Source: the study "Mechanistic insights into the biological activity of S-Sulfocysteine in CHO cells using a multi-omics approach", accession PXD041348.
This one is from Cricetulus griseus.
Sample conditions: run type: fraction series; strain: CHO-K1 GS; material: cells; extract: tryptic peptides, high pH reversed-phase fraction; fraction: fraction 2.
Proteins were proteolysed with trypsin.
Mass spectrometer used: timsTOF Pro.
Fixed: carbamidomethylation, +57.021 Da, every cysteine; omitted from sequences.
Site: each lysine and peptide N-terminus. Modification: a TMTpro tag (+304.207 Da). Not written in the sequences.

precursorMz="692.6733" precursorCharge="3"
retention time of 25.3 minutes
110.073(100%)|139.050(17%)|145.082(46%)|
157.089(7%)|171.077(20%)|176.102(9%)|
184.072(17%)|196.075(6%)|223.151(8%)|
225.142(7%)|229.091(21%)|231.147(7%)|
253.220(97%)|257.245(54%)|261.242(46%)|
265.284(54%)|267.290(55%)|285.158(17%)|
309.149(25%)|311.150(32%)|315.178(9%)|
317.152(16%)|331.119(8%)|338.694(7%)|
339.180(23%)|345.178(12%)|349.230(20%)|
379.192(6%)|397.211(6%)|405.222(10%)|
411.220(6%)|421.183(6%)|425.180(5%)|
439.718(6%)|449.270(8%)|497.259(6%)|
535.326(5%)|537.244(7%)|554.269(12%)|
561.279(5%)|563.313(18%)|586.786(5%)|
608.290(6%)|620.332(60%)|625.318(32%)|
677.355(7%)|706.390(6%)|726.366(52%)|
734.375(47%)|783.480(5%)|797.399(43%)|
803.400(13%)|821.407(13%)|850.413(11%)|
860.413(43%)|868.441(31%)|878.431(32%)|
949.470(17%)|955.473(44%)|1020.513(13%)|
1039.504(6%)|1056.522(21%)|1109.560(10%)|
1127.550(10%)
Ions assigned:
m/z 497.259: y4
m/z 625.318: y6
m/z 726.366: y7
m/z 797.399: y8
m/z 868.441: y9
m/z 955.473: y10
m/z 1056.522: y11
m/z 1127.550: y12
m/z 449.270: b2
m/z 563.313: b4
m/z 620.332: b5
m/z 677.355: b6
m/z 734.375: b7
m/z 821.407: b8
m/z 878.431: b9
m/z 949.470: b10
m/z 1020.513: b11
m/z 608.290: y6-NH3
m/z 1039.504: y11-NH3
m/z 803.400: b8-H2O
m/z 860.413: b9-H2O
m/z 110.073: imm. H
ID: SGGGGGGSGAATSAATAGGQHR 0.99
Modifications: only the fixed ones
Formula: C75[13C]7H135N29[15N]2O32
Bond coverage: 15 of 21
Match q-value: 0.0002
Protein match: Interferon-related developmental regulator 1 (Ifrd1, A0A8C2MY80)
Protein positions: 13-34
Neutral mass: 2074.998 Da
Order not fixed by the main ion series: S1-G2, A17-G18, G19-R22